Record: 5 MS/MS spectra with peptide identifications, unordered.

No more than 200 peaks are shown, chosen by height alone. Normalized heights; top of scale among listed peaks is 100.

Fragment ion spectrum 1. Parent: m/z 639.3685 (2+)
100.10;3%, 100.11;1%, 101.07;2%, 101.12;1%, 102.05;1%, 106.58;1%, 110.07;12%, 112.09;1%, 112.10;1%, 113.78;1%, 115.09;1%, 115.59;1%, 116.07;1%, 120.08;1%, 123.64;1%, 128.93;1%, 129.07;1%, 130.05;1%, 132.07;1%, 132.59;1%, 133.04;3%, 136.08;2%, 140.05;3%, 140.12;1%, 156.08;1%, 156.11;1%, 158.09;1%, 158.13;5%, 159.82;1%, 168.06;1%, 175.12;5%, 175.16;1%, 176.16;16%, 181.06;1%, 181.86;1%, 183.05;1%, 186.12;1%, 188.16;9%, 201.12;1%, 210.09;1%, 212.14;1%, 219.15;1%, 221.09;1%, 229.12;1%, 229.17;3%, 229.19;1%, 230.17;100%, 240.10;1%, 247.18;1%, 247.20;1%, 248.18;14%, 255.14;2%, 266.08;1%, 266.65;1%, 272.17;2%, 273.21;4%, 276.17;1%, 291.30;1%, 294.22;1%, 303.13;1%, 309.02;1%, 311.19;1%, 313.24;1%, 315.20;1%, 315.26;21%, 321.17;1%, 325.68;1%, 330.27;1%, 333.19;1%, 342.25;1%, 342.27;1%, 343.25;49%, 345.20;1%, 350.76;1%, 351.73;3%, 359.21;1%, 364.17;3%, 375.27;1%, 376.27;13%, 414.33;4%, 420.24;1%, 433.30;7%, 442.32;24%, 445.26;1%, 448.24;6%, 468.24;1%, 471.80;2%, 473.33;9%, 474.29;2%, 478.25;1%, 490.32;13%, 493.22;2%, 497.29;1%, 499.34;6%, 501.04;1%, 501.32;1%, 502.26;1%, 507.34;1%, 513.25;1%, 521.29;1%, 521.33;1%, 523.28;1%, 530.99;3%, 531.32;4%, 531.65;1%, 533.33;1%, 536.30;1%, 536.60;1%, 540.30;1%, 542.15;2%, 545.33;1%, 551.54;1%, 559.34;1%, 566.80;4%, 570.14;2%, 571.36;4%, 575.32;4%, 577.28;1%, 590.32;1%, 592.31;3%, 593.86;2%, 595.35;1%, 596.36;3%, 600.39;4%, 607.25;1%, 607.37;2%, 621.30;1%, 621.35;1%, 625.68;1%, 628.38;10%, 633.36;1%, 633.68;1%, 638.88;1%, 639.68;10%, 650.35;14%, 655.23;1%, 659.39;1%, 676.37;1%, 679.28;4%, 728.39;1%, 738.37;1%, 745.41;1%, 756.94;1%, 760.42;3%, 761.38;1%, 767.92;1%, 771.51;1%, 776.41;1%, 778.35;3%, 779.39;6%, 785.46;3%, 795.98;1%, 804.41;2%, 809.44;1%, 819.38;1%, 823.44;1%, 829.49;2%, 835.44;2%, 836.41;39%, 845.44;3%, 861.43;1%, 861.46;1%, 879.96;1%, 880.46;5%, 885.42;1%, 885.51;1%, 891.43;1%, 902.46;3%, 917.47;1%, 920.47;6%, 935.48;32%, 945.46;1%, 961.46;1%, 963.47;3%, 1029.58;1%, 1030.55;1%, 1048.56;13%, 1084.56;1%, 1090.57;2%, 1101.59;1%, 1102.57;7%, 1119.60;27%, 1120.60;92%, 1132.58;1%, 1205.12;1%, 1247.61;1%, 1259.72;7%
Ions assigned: cleaved tag = 230.17, b1 = 343.25, y6 = 836.41, y7 = 935.48, b2 = 442.32, a1 = 315.26, y4 = 650.35, y1 = 376.27, y3 = 490.32, b4 = 628.38, y2 = 433.30, b3 = 499.34, y5 = 779.39, a2 = 414.33, a4 = 600.39, b7 = 902.46, b6 = 845.44, imm C(cam) = 133.04, imm E = 102.05, y4²⁺ = 325.68, y5-H2O = 761.38, y7-H2O = 917.47, y6-NH3 = 819.38, y7²⁺ = 468.24
Sequence: (tmt)-LVGEC(cam)GGK(tmt)
Reliability: very high, 99%
PTMs: a TMT 6/10/11-plex tag on the N-terminus, carbamidomethylation on C5 and a TMT 6/10/11-plex tag on K8
Elemental formula: C49[13C]8H98N12[15N]2O16S
Share of listed intensity explained: 46%
Bond coverage: 7 of 7
Protein match: Multifunctional fusion protein (NEMVEDRAFT_v1g186547, A7S7A5)

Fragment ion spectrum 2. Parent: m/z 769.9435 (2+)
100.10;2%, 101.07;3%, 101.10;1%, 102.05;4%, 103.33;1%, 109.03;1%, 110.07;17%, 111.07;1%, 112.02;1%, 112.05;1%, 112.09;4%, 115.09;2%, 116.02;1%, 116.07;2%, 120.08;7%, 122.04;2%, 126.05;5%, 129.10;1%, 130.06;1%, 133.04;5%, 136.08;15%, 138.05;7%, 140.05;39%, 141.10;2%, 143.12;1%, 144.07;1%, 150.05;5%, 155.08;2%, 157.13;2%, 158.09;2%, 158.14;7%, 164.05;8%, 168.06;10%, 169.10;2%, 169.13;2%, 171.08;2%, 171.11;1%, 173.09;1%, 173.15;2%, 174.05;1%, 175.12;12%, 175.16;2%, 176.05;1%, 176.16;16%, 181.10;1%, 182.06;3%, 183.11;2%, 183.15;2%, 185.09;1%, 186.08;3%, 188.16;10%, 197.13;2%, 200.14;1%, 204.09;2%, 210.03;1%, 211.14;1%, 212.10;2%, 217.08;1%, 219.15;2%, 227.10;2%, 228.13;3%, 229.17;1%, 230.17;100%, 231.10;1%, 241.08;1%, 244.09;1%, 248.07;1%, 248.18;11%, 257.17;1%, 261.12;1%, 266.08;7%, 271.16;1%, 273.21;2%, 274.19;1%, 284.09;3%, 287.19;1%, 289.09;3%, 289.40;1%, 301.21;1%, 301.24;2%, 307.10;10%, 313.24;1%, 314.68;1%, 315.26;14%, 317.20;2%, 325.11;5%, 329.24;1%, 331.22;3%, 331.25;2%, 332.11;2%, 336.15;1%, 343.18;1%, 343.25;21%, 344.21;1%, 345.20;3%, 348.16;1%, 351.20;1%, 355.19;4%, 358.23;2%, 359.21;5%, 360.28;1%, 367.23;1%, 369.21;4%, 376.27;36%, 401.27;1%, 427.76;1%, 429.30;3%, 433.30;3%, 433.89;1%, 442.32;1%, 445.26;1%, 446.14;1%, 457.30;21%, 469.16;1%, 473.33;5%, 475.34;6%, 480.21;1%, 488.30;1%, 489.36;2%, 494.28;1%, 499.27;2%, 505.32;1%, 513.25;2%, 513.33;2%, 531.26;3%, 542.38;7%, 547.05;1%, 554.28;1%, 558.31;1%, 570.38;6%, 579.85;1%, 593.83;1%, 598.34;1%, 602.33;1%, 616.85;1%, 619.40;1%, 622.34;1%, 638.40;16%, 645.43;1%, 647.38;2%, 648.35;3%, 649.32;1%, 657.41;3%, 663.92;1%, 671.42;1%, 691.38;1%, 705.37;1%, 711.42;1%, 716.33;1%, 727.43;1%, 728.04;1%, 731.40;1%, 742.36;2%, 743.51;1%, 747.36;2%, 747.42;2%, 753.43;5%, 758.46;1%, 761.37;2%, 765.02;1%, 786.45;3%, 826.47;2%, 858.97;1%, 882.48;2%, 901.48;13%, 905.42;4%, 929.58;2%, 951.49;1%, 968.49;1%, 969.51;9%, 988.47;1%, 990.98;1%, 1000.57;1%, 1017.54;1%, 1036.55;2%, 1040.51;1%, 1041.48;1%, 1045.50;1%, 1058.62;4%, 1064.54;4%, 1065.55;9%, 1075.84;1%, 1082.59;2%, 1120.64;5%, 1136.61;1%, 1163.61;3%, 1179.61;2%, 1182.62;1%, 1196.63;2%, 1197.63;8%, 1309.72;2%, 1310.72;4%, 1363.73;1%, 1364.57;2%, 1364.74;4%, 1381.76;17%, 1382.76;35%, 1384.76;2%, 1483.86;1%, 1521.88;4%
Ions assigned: cleaved tag = 230.17, y1 = 376.27, b1 = 343.25, b2 = 457.30, y3 = 638.40, imm Y = 136.08, a1 = 315.26, b6 = 901.48, y6 = 969.51, a3 = 542.38, b3 = 570.38, y2 = 475.34, y4 = 753.43, imm E = 102.05, b7 = 1064.54, b8 = 1163.61, b5 = 786.45, a2 = 429.30, b4 = 657.41, y8 = 1196.63, y5 = 882.48, y8-NH3 = 1179.61, a7 = 1036.55, internal SED = 332.11, y7 = 1082.59, a5 = 758.46, y6-H2O = 951.49
Sequence: (tmt)-LNISEDYVK(tmt)
Reliability: very high, 99%
PTMs: a TMT 6/10/11-plex tag on the N-terminus and a TMT 6/10/11-plex tag on K9
Elemental formula: C64[13C]8H117N13[15N]2O21
Share of listed intensity explained: 37%
Bond coverage: 8 of 8
Protein match: Phosphodiesterase (NEMVEDRAFT_v1g134535, A7SVX8)

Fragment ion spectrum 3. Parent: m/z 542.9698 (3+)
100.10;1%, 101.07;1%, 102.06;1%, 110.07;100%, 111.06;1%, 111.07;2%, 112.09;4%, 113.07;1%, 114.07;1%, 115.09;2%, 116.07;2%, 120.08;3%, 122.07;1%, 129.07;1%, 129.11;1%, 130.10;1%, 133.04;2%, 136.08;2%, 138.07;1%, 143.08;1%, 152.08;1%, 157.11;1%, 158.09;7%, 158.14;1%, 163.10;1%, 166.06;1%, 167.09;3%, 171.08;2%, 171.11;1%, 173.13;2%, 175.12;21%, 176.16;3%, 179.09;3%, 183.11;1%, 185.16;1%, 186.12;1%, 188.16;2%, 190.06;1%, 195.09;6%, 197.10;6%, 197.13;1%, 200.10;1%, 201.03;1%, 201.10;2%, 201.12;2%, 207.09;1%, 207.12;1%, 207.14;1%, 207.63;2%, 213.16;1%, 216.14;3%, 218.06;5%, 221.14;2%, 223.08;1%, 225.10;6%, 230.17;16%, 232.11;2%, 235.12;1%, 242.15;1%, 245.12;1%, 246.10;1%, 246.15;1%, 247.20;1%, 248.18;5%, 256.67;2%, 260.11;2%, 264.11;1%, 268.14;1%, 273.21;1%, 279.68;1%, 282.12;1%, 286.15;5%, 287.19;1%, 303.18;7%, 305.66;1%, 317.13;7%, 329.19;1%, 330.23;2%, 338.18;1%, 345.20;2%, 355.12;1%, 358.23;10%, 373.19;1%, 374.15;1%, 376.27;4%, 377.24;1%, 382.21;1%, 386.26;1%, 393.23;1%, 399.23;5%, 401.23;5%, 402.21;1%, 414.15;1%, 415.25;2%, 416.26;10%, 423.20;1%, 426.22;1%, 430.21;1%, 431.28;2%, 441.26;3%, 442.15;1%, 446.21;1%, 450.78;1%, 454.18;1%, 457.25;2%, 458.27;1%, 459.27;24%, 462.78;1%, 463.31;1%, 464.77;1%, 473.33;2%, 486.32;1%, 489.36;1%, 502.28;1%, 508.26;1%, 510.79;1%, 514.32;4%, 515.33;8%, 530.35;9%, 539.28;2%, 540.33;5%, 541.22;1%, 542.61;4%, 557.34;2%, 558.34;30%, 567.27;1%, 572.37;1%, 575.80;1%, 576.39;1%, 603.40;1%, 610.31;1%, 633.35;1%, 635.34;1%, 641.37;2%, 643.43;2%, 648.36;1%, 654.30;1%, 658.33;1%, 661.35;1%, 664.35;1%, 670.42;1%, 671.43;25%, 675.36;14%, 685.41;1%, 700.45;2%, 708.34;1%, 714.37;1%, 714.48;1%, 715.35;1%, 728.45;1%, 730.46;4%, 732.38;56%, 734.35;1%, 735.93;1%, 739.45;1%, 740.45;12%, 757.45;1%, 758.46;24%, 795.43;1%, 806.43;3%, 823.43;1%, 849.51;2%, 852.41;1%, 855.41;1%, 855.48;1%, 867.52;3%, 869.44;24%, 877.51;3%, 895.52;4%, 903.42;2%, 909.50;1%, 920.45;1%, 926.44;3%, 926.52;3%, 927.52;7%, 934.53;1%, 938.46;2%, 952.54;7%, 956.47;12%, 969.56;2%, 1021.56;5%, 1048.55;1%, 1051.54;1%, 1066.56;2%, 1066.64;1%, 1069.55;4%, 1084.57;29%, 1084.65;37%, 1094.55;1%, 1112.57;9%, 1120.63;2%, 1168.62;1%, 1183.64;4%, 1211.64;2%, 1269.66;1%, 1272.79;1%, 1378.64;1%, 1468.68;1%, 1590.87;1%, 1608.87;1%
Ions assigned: imm H = 110.07, y7 = 732.38, b3 = 558.34, a8 = 1084.57, b4 = 671.43, b2 = 459.27, b5 = 758.46, y8 = 869.44, y1 = 175.12, cleaved tag = 230.17, y6 = 675.36, b5-H2O = 740.45, y9 = 956.47, y4 = 416.26, b1 = 358.23, b8 = 1112.57, a3 = 530.35, y5 = 515.33, b7 = 952.54, internal GC(cam)V = 317.13, y1-NH3 = 158.09, y3 = 303.18, internal HG = 195.09, internal SH = 225.10, internal SH-CO = 197.10, internal GC(cam) = 218.06, b3-H2O = 540.33, y3-NH3 = 286.15, y4-NH3 = 399.23, imm R-NH3 = 112.09, b6 = 895.52, a5 = 730.46, y10 = 1069.55, a9 = 1183.64, a6 = 867.52, b6-H2O = 877.51, b2-H2O = 441.26, internal HG-CO = 167.09, internal TV = 201.12, a1 = 330.23, a4 = 643.43, imm H 13C = 111.07, y9-H2O = 938.46, internal C(cam)V = 260.11, b9 = 1211.64, imm C(cam) = 133.04, internal C(cam)V-CO = 232.11, a2 = 431.28, internal TV-CO = 173.13, imm Q = 101.07, internal SHG = 282.12, internal SH-H2O = 207.09, y7-NH3 = 715.35, y2 = 246.15, y12 = 1269.66, internal GA = 129.07, internal HGC(cam)V = 454.18, internal SHG-H2O = 264.11, internal VL-CO = 185.16, b7-H2O = 934.53, y1-H2O = 157.11, internal GC(cam)VI = 430.21, y6-NH3 = 658.33, internal HGC(cam) = 355.12, b8-H2O = 1094.55, internal IG = 171.11, y8-NH3 = 852.41, internal SHGC(cam) = 442.15, internal IGA = 242.15, y12²⁺ = 635.34, y11 = 1168.62, internal TV-H2O = 183.11, internal C(cam)VI = 373.19, y6²⁺ = 338.18, imm R = 129.11, y10-H2O = 1051.54, y11-H2O²⁺ = 575.80, internal GC(cam)-CO = 190.06, internal VL = 213.16
Sequence: (tmt)-QTVLSHGC(cam)VIGAR
Reliability: very high, 99%
PTMs: a TMT 6/10/11-plex tag on the N-terminus and carbamidomethylation on C8
Elemental formula: C66[13C]4H120N21[15N]O20S
Share of listed intensity explained: 74%
Bond coverage: 12 of 12
Protein match: Dynactin subunit 6 (dctn6, A7SGU3)

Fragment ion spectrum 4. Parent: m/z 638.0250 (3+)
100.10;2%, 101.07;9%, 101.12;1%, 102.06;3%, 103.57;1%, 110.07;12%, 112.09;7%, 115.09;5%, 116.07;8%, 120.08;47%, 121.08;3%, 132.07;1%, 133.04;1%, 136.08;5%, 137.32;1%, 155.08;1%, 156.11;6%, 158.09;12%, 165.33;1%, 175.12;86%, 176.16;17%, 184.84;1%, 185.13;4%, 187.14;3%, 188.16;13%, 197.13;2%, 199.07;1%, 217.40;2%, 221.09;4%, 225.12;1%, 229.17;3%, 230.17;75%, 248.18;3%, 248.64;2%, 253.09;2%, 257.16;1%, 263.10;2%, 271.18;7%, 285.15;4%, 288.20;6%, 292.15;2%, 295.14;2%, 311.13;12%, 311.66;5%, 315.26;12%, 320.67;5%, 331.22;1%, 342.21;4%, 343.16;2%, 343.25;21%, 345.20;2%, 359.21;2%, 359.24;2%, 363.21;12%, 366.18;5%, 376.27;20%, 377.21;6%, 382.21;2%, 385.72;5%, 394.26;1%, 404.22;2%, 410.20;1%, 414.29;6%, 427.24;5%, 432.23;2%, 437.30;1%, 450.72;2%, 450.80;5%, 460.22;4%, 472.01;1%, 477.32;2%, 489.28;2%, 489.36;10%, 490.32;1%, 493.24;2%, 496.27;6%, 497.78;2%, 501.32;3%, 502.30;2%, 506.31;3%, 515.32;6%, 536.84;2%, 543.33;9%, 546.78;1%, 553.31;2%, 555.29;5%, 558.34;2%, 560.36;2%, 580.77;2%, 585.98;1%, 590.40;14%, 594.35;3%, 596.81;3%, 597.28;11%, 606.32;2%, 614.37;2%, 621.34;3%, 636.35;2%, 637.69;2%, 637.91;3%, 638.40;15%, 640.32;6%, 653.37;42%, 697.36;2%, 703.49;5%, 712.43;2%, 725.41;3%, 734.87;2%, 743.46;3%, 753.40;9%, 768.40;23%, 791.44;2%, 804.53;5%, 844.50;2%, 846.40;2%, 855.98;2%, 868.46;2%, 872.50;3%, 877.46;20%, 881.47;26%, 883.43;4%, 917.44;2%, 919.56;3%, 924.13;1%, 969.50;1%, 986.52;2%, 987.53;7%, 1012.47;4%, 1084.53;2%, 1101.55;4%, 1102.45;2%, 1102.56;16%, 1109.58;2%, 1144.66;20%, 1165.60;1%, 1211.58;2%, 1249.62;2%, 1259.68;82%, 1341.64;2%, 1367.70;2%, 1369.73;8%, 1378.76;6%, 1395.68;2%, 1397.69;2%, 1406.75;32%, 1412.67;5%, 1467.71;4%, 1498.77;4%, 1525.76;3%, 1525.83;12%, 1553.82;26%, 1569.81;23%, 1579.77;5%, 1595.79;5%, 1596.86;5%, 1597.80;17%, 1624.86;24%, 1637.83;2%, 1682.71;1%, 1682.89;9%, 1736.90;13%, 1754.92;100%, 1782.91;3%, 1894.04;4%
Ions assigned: y1 = 175.12, b7 = 1259.68, cleaved tag = 230.17, imm F = 120.08, y5 = 653.37, b8 = 1406.75, b9 = 1553.82, b10 = 1624.86, y6 = 768.40, y11 = 1569.81, b1 = 343.25, b6 = 1144.66, a9 = 1525.83, a1 = 315.26, y1-NH3 = 158.09, b3 = 543.33, y9 = 1369.73, imm R-NH3 = 112.09, y2-NH3 = 271.18, b2 = 414.29, b5²⁺ = 515.32, a8 = 1378.76, y2 = 288.20, a10 = 1596.86, b4²⁺ = 450.80, internal FFA = 366.18, internal AI = 185.13, y7 = 883.43, y10 = 1498.77, y8 = 1012.47, y3-NH3 = 342.21, imm E = 102.06, b7-H2O²⁺ = 621.34, y4 = 506.31, imm F 13C = 121.08, y5-NH3 = 636.35, y3 = 359.24, internal AEK(tmt) = 558.34, y4-NH3 = 489.28, internal FF = 295.14, internal DF = 263.10
Sequence: (tmt)-LAEK(tmt)EDDFFAIR
Reliability: very high, 99%
PTMs: a TMT 6/10/11-plex tag on the N-terminus and a TMT 6/10/11-plex tag on K4
Elemental formula: C82[13C]8H140N18[15N]2O25
Share of listed intensity explained: 51%
Bond coverage: 11 of 11
Protein match: PDZ domain-containing protein (NEMVEDRAFT_v1g241996, A7S0J0)

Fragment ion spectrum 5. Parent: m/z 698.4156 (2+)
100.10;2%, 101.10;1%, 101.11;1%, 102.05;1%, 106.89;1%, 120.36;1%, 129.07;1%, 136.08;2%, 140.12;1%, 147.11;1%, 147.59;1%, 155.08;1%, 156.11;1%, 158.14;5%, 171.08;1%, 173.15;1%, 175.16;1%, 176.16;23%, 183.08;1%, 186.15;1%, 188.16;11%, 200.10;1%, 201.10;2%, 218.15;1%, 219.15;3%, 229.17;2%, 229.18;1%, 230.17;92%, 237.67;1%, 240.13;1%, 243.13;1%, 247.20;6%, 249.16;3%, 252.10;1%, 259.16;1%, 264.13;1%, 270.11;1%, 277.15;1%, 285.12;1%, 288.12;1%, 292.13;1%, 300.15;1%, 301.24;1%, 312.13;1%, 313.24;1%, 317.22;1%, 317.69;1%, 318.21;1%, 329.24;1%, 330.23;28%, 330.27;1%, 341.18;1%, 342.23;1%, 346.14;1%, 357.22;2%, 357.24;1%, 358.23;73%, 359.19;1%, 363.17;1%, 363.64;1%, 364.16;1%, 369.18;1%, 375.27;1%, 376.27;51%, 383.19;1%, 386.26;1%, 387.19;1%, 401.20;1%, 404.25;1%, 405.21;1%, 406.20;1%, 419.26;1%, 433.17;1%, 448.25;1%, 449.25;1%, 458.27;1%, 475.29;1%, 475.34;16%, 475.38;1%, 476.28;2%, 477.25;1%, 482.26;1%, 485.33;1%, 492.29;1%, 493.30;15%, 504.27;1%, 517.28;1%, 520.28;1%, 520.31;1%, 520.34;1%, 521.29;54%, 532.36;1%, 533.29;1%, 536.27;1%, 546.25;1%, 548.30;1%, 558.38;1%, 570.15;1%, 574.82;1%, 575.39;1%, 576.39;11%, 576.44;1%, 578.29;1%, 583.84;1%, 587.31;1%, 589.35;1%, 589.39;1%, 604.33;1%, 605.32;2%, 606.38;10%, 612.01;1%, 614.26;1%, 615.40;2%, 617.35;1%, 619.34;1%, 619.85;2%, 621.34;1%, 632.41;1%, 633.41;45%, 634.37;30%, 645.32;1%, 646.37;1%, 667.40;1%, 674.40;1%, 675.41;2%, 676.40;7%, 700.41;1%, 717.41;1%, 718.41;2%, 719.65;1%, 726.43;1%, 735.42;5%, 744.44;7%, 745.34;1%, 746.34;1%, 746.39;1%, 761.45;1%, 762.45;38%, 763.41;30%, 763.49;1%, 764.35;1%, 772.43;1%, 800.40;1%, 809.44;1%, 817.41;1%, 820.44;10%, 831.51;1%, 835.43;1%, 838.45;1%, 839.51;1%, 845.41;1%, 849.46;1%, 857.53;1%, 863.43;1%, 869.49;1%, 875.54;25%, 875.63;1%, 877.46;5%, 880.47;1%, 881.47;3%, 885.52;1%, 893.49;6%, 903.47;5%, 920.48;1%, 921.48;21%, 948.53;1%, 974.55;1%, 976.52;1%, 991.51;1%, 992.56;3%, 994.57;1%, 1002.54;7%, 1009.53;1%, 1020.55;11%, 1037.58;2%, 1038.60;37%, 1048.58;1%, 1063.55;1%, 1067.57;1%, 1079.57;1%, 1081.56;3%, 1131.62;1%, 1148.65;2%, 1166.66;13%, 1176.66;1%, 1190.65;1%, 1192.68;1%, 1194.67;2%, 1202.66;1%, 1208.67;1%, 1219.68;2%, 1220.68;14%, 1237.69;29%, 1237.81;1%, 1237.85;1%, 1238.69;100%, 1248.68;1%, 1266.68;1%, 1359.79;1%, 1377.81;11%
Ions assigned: cleaved tag = 230.17, b1 = 358.23, b2 = 521.29, y1 = 376.27, y4 = 633.41, y5 = 762.45, y7 = 1038.60, b4 = 763.41, b3 = 634.37, a1 = 330.23, y6 = 875.54, b6 = 921.48, y2 = 475.34, a2 = 493.30, b7 = 1020.55, y3 = 576.39, a3 = 606.38, b5 = 820.44, y5-H2O = 744.44, b7-H2O = 1002.54, a6 = 893.49, b6-H2O = 903.47, a4 = 735.42, internal YI-CO = 249.16, a7 = 992.56, y4-H2O = 615.40, imm Y = 136.08, y6-H2O = 857.53, internal YI = 277.15, internal EGT = 288.12, y3-H2O = 558.38, b4-NH3 = 746.39, internal YIE = 406.20, b3-NH3 = 617.35, internal IE = 243.13, internal EGT-H2O = 270.11, internal IEGT = 401.20, b2-NH3 = 504.27, internal IEG = 300.15, imm E = 102.05, internal EGTV = 387.19
Sequence: (tmt)-QYIEGTVK(tmt)
Reliability: very high, 99%
PTMs: a TMT 6/10/11-plex tag on the N-terminus and a TMT 6/10/11-plex tag on K8
Elemental formula: C58[13C]8H108N12[15N]2O18
Share of listed intensity explained: 66%
Bond coverage: 7 of 7
Protein match: LIM zinc-binding domain-containing protein (NEMVEDRAFT_v1g127058, A7SQ31)

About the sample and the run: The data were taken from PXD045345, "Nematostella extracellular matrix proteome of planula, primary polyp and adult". The sample derives from Nematostella vectensis. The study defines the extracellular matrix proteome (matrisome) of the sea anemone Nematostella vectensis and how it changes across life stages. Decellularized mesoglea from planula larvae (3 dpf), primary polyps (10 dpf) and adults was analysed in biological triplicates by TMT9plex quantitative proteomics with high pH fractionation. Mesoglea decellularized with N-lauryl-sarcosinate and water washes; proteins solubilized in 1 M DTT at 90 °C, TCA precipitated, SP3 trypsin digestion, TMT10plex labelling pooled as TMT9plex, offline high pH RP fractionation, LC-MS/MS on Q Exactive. The digesting enzyme was trypsin. Mass spectrometer used: Q Exactive.